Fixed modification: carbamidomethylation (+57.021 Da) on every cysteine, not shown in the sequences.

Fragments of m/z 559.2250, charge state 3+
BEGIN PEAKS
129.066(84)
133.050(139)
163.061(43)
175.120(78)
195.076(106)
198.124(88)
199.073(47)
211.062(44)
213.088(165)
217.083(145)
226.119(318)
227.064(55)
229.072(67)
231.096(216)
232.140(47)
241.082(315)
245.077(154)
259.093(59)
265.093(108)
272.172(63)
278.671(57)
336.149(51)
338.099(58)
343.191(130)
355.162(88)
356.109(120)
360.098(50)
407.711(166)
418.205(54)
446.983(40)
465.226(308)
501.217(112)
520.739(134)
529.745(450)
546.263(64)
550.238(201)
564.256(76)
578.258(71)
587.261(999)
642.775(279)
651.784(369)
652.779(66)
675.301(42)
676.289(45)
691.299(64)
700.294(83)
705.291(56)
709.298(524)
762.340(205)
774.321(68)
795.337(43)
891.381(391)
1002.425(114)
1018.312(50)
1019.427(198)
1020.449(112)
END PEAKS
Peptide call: EEDEDEDEERQPR
Estimated probability: 99%
Formula: C64H98N20O33
Backbone bonds with an ion: 10 of 12
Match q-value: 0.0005
Species: Pisum sativum
Observed mass: 1674.653 Da
Cleavage: one end was not made by the enzyme
Annotation:
y1: 175.120
y2: 272.172
y4^2+: 278.671
y5^2+: 343.191
y6^2+: 407.711
y7^2+: 465.226
y8^2+: 529.745
y9^2+: 587.261
y10^2+: 651.784
y11^2+: 709.298
b2: 259.093
y8-H2O^2+: 520.739
y9-H2O^2+: 578.258
y10-H2O^2+: 642.775
y11-H2O^2+: 700.294
b2-H2O: 241.082
b3-H2O: 356.109
a2: 231.096
QP-CO internal: 198.124
ED-CO internal: 217.083
QP internal: 226.119
ED internal: 245.077

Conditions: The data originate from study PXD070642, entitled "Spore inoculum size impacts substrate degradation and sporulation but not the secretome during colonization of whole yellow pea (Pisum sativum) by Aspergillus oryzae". Species in the dataset: Lathyrus oleraceus and Aspergillus oryzae RIB40. Recorded for this sample: material: aqueous extract of colonized pea; time: 7 days; medium: whole yellow pea (solid-state fermentation). The proteins were cleaved with trypsin. The experiment used Orbitrap Exploris 480 as its mass spectrometer.